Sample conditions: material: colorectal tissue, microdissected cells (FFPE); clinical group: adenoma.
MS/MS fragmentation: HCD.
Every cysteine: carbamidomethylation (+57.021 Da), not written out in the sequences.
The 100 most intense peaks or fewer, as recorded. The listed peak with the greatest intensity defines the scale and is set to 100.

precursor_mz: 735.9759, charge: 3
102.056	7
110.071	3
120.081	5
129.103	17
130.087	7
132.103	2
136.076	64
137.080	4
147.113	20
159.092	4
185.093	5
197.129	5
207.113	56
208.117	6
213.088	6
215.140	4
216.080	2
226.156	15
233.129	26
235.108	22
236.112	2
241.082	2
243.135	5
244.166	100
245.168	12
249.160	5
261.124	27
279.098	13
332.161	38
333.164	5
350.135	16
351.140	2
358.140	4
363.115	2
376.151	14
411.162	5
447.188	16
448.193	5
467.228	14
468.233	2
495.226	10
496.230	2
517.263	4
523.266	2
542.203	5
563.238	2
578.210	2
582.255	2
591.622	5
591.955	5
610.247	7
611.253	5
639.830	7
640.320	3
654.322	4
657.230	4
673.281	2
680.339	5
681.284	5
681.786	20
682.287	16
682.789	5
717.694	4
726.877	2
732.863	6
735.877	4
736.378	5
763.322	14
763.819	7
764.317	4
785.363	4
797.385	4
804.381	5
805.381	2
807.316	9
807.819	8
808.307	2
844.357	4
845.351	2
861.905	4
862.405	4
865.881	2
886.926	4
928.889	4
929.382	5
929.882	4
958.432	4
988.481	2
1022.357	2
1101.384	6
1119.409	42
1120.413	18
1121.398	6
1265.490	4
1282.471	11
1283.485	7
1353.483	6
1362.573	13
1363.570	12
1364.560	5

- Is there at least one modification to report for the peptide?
  No modifications to list.

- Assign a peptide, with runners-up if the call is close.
  AYDPYAYPSDYDMHTGDPK, probability 99%

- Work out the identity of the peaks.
  110.07 → immonium H
129.10 → y1-H2O
130.09 → y1-NH3
136.08 → immonium Y
137.08 → immonium Y 13C
147.11 → y1
185.09 → int(PS)
207.11 → a2
208.12 → a2 13C
213.09 → int(DP)
226.16 → y2-H2O
233.13 → int(PY-CO)
235.11 → b2
236.11 → b2 13C
244.17 → y2
245.17 → y2 13C
261.12 → int(PY)
279.10 → int(YD)
332.16 → int(PYA)
333.16 → int(PYA) 13C
350.14 → b3
351.14 → b3 13C
376.15 → int(YDP)
411.16 → int(HTGD)
447.19 → b4
448.19 → b4 13C
495.23 → int(PYAY)
496.23 → int(PYAY) 13C
517.26 → y5
578.21 → int(PSDYD)
582.26 → a5
610.25 → b5
611.25 → b5 13C
654.32 → y6
681.28 → b6
681.79 → y12^2+
682.29 → y12^2+ 13C
682.79 → y12^2+ 13C2
763.32 → y13^2+
763.82 → y13^2+ 13C
764.32 → y13^2+ 13C2
785.36 → y7
844.36 → b7
928.89 → y16^2+
929.38 → y16^2+ 13C
929.88 → y16^2+ 13C2
1362.57 → y12
1363.57 → y12 13C

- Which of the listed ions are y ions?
  y1, y2, y5, y6, y7, y12, y13 and y16.

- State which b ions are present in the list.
  b2, b3, b4, b5, b6 and b7.

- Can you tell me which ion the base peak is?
  Ion: y2. m/z: 244.166. Corresponds to the last 2 residues (PK), charge 1+.

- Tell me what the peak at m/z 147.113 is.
  The signal at m/z 147.113 corresponds to y1, namely the last residue (K), charge 1+.